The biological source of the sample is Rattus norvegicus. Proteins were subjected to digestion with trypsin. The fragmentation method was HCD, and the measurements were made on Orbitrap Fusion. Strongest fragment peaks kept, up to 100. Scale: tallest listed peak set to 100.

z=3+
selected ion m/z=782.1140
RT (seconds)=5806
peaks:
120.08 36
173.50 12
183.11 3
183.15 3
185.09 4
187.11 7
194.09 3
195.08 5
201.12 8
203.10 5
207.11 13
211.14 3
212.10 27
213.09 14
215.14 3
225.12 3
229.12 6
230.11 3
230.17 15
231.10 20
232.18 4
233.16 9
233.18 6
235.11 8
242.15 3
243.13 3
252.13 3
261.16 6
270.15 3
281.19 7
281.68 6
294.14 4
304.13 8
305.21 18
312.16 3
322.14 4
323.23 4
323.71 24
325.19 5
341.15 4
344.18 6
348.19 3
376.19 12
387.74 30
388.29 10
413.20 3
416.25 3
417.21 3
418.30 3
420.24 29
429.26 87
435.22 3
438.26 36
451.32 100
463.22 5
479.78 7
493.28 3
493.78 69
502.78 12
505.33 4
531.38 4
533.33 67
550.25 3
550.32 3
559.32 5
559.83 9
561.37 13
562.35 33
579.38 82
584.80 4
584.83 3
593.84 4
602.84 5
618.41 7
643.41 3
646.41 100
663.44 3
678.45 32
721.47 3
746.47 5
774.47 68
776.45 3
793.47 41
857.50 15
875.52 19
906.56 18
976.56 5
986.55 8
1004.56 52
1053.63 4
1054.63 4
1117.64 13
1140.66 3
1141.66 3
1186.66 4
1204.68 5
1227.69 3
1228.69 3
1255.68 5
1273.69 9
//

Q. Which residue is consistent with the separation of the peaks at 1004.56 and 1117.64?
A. Gap: 113.08 | Match: leucine or isoleucine (L/I) | Residue mass: 113.08

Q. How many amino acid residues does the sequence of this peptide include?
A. 15 residues.

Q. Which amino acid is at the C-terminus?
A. That is lysine (K).

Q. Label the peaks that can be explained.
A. 451.32: y1 +K(+304.21); 579.38: y2 +Q; 678.45: y3 +V; 793.47: y4 +D; 906.56: y5 +L; 1053.63: y6 +F; 1140.66: y7 +S; 1227.69: y8 +S; 420.24: b1 +(+304.21)-D; 533.33: b2 +L; 646.41: b3 +L; 774.47: b4 +Q; 875.52: b5 +T; 1004.56: b6 +E; 1117.64: b7 +L; 1204.68: b8 +S; 561.37: y2-H2O; 562.35: y2-NH3; 281.68: y2-NH3²⁺; 857.50: b5-H2O; 986.55: b6-H2O; 1186.66: b8-H2O; 1273.69: b9-H2O; 505.33: a2; 618.41: a3; 746.47: a4; 976.56: a6; 183.11: internal LS-H2O; 201.12: internal LS; 203.10: internal TE-CO; 207.11: internal SF-CO; 212.10: internal QT-H2O; 213.09: internal TE-H2O; 215.14: internal EL-CO; 225.12: internal EL-H2O; 229.12: internal LD; 230.11: internal QT; 231.10: internal TE; 233.16: internal FL-CO; 235.11: internal SF; 242.15: internal LQ; 243.13: internal EL; 261.16: internal FL; 304.13: internal SSF-H2O; 322.14: internal SSF; 344.18: internal TEL; 348.19: internal SFL; 376.19: internal FLD; 435.22: internal LSSF; 463.22: internal SFLD; 120.08: F immonium; 305.21: tag ion; 1054.63: y6 isotope; 1141.66: y7 isotope; 1228.69: y8 isotope

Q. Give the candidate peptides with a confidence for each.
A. (+304.21)-DLLQTELSSFLDVQK(+304.21) (prob. 99%)

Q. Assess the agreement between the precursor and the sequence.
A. Calculation gives m/z 782.1134, hence an error of +0.8 ppm.

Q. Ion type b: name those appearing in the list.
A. b1, b2, b3, b4, b5, b6, b7 and b8.

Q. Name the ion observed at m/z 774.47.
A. Peak at m/z 774.47, assigned b4: the first 4 residues (DLLQ), charge 1+.

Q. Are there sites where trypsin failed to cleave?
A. Zero.